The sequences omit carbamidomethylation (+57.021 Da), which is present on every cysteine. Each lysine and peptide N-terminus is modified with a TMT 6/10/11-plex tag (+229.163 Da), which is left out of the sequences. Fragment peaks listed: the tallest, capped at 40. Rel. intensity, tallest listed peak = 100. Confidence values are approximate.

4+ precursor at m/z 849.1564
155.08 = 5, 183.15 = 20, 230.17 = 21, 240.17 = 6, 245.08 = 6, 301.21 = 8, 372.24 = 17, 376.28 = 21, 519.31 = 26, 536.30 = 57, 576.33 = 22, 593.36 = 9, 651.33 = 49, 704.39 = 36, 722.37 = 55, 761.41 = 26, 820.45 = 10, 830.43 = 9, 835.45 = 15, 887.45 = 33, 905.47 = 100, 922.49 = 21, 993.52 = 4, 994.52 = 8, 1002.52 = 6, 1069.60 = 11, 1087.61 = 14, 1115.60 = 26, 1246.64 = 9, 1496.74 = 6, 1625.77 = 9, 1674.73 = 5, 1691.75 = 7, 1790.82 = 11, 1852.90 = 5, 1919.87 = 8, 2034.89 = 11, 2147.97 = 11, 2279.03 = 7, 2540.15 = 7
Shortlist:
- AAFGQGSGPIMLDEVQCTGTEASLADCK and a sodium ion in place of a proton (+21.982 Da), position not fixed by the fragments, good, 90%
Source protein: Galectin-3-binding protein (LGALS3BP, Q08380)
Peak annotations: 376.28 y1 +K, 536.30 y2 +C, 651.33 y3 +D, 722.37 y4 +A, 835.45 y5 +L, 922.49 y6 +S, 993.52 y7 +A, 1919.87 y15, 2034.89 y16 +D, 2147.97 y17 +L, 2279.03 y18 +M, 301.21 b1 +A, 372.24 b2 +A, 519.31 b3 +F, 576.33 b4 +G, 704.39 b5 +Q, 761.41 b6 +G, 905.47 b8 +SG, 1002.52 b9 +P, 1115.60 b10 +I, 1246.64 b11 +M, 1625.77 b14 +LDE[Cation:Na], 1852.90 b16 +VQ, 830.43 b7-H2O, 887.45 b8-H2O, 1087.61 a10, 155.08 internal GP, 230.17 intact tag

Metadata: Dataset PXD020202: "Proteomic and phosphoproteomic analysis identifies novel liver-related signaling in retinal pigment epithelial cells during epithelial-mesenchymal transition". Species sampled: Homo sapiens. Experimental condition: strain: hiPSC-derived retinal pigment epithelium (from IMR-90 fibroblast iPSCs); material: cells. The digest was prepared with trypsin. The instrument was Q Exactive. Processing: isotope clusters collapsed and converted to charge 1; other peaks left as measured.